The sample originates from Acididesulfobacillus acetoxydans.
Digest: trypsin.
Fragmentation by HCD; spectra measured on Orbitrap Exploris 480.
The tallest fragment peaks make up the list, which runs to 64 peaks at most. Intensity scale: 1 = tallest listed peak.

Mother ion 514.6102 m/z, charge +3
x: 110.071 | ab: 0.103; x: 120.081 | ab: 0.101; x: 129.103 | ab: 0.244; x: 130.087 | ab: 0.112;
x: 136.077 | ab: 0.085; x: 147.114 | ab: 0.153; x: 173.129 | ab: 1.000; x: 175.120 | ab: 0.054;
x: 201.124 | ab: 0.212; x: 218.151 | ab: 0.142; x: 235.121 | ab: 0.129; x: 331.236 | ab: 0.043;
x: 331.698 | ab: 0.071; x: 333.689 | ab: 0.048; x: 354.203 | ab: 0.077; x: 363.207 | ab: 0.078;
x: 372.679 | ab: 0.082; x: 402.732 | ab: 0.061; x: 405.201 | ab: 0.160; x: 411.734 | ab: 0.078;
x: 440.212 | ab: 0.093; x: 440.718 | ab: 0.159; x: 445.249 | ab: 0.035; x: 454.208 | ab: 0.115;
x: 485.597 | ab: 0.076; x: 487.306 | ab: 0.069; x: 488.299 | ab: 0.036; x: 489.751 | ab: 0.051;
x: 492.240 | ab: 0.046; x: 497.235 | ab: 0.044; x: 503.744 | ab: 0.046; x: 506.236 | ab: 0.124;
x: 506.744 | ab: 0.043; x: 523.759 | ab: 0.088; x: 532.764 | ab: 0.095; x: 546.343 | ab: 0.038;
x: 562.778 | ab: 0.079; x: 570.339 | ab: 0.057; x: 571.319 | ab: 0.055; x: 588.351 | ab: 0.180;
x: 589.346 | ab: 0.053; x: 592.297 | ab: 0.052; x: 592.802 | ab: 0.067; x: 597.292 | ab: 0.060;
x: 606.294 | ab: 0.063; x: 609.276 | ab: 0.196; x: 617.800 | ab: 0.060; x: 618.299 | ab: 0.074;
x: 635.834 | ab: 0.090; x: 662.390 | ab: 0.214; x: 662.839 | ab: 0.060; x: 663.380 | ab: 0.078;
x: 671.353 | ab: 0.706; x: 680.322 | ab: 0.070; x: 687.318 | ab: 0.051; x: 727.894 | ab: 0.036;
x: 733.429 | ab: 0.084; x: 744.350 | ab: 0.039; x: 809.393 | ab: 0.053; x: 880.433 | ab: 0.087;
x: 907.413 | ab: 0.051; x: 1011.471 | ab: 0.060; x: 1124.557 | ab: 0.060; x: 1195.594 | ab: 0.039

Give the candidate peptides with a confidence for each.
  SLAERHDAPSFLAK	99%

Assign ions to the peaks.
147.114 is y1, 218.151 is y2, 331.236 is y3, 662.390 is y6, 331.698 is y6++, 733.429 is y7, 635.834 is y11++, 671.353 is y12++, 727.894 is y13++, 485.597 is y13+++, 201.124 is b2, 809.393 is b7, 405.201 is b7++, 880.433 is b8, 440.718 is b8++, 532.764 is b10++, 606.294 is b11++, 662.839 is b12++, 129.103 is y1-H2O, 130.087 is y1-NH3, 523.759 is b10-H2O++, 597.292 is b11-H2O++, 173.129 is a2, 445.249 is internal PSFL, 110.071 is imm(H), 120.081 is imm(F)